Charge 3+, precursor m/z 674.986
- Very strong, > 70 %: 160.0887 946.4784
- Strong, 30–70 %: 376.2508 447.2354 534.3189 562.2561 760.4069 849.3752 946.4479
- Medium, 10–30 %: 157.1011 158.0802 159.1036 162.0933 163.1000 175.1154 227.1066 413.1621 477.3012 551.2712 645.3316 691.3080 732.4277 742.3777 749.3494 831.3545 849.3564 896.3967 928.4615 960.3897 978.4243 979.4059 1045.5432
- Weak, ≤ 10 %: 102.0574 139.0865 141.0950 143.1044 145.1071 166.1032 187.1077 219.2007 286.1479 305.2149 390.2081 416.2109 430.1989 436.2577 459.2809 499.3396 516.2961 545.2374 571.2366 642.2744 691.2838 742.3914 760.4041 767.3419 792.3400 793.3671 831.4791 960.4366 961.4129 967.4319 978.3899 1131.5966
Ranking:
- [+304.2054]-MDESEANEAPAGEAAAR 90%
Molecular formula: C74[13C]7H131N24[15N]O33S
Matched intensity: 8%
Bond coverage: 7 of 16
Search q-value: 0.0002
Organism: Mus musculus
Residues the ladder does not order: E3-S4, N7-A9, A11-R17
Fragment assignments: 436.2577: b1+; 551.2712: b2+; 645.3316: y7+; 742.3777: y8+; 749.3494: b4-H2O+; 767.3419: b4+; 896.3967: b5+; 967.4319: b6+

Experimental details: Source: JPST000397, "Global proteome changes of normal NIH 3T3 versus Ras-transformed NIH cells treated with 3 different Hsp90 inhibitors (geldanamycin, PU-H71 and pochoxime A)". The origin of the sample is Mus musculus. Experimental condition: material: cultured fibroblast cells; time: 24 h treatment; medium: DMEM with 10% fetal bovine serum; mixed in run: normal NIH-3T3 and Ras-transformed NIH-3T3 cells treated with vehicle (DMSO), geldanamycin, PU-H71 or pochoxime A. Digestion of the proteins employed trypsin. The mass spectrometer used for acquisition was TripleTOF 5600.